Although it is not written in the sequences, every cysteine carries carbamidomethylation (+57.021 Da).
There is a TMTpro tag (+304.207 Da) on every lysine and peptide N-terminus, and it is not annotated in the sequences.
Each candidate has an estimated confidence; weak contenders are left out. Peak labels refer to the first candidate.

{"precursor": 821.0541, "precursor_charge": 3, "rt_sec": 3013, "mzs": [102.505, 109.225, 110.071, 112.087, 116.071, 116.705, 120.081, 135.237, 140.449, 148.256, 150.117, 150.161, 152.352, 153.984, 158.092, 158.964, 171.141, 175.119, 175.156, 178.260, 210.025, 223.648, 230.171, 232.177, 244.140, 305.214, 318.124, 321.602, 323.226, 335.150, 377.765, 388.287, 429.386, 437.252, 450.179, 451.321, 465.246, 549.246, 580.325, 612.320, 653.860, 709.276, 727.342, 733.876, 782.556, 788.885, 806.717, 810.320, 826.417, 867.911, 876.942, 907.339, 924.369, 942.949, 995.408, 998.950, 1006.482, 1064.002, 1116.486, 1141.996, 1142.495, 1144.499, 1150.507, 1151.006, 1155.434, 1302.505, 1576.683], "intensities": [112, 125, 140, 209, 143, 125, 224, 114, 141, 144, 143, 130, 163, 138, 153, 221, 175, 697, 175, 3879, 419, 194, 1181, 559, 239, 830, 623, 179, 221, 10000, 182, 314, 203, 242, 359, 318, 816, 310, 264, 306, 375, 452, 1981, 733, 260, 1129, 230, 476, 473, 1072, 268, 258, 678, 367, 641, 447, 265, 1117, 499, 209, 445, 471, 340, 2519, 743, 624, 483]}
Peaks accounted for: y2 at 335.150 | b3 at 727.342 | b12 2+ at 1064.002 | y11 2+ at 867.911 | cleaved tag at 305.214 | b1 at 465.246 | y9 at 1155.434 | b6 2+ at 733.876 | y1 at 175.119 | y7 at 924.369 | y8 at 995.408 | y10 at 1302.505 | y2-NH3 at 318.124 | y6 at 810.320 | b8 2+ at 826.417 | y5 at 709.276 | y13 2+ at 998.950 | b5 2+ at 653.860 | y3 at 450.179 | y4 at 549.246 | b2 at 612.320 | b9 2+ at 876.942 | b11 2+ at 1006.482 | b4 2+ at 580.325 | y7-NH3 at 907.339 | a1 at 437.252 | Imm-F at 120.081 | Imm-R-NH3 at 112.087 | y1-NH3 at 158.092
Call: CFDKFCANTCVDCR
ID confidence: near certain
Mods: only the fixed ones; Theoretical neutral mass: 2460.1304 Da; Intensity explained: 60%; Bond coverage: 13 of 13; Source protein: Four and a half LIM domains protein 1 (Fhl1, P97447); Neutral mass: 2460.140 Da; Order taken from the database: none

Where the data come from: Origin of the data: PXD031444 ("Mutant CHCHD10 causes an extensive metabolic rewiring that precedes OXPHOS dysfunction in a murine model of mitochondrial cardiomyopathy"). The sample analysed here came from Mus musculus. Conditions of this sample: material: heart. Peptides were generated by digestion with trypsin. Instrument and fragmentation method: Orbitrap Fusion Lumos, HCD.